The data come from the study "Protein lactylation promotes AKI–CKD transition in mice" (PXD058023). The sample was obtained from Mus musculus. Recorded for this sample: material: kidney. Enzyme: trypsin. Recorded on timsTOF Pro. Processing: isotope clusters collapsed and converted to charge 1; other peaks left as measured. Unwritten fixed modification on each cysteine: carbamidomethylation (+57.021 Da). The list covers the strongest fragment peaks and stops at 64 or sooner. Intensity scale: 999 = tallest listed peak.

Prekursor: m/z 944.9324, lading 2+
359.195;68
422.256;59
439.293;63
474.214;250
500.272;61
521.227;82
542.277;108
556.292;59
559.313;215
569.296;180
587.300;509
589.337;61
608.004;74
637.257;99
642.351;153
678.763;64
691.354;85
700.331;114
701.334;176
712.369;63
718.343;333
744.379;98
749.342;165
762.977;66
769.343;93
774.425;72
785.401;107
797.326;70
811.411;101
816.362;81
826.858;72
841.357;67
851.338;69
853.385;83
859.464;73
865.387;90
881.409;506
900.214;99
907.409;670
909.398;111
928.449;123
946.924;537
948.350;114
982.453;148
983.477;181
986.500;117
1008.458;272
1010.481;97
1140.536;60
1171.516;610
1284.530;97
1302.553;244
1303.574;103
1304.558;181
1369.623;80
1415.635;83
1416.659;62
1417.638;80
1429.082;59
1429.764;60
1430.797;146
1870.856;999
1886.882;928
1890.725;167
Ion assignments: 521.227 = y3; 749.342 = y5; 907.409 = y7; 1008.458 = y8; 1171.516 = y9; 1302.553 = y10; 1415.635 = y11; 816.362 = y13++; 359.195 = b3; 474.214 = b4; 587.300 = b5; 718.343 = b6; 881.409 = b7; 982.453 = b8; 1140.536 = b10; 1284.530 = y10-H2O; 569.296 = b5-H2O; 700.331 = b6-H2O
Rank 1: K[Lactyl]GTDIMYTGTLDCWR
Conf.: 90%
Mods: lactylation on K1; Elemental formula: C81H125N21O27S2; Bond coverage: 9 of 14; Organism: Mus musculus; Precursor neutral mass: 1887.850 Da; Residues the ladder does not order: K1-G2, G9-T10, L11-D12, C13-R15